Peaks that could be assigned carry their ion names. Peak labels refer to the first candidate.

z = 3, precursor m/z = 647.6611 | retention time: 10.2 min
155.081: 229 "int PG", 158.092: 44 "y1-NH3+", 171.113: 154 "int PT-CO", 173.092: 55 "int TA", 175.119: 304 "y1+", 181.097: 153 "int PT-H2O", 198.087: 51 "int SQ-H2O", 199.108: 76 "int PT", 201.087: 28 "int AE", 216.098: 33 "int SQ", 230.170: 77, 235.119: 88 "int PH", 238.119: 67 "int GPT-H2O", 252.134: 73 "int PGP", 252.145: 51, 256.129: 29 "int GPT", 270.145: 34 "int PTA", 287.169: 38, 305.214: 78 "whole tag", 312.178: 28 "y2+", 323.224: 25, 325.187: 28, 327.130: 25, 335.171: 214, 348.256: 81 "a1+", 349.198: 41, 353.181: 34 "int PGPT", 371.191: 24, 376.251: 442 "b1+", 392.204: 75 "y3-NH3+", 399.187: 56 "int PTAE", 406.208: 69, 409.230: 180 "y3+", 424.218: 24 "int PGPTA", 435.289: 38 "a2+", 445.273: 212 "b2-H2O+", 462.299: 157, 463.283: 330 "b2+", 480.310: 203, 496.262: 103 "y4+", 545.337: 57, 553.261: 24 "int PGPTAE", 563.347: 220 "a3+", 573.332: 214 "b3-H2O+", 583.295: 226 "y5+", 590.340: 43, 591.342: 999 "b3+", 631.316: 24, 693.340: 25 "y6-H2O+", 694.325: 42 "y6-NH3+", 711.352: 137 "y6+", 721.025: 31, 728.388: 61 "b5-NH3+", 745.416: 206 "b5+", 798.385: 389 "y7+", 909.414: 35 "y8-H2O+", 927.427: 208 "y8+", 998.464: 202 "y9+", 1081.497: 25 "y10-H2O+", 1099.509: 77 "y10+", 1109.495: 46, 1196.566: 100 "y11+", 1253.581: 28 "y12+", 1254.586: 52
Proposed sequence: [TMTpro]-ASQPGPTAESQSSPHR, 99%
Modifications: a TMTpro tag on the N-terminus
Elemental formula: C74[13C]7H130N24[15N]2O29
Calculated monoisotopic mass: 1939.9673 Da
Precursor error: -3.0 ppm
From protein: Erythrocyte membrane protein band 4.1-like 2 (Epb41l2, A0A0G2K162)
Position in protein: 46-61
Protein's organism: Rattus norvegicus
Order taken from the database: none

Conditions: Biological source: Rattus norvegicus. The sample: material: whole brain. The protease here was trypsin. Mass spectrometer: Orbitrap Fusion. Fragmentation method: HCD.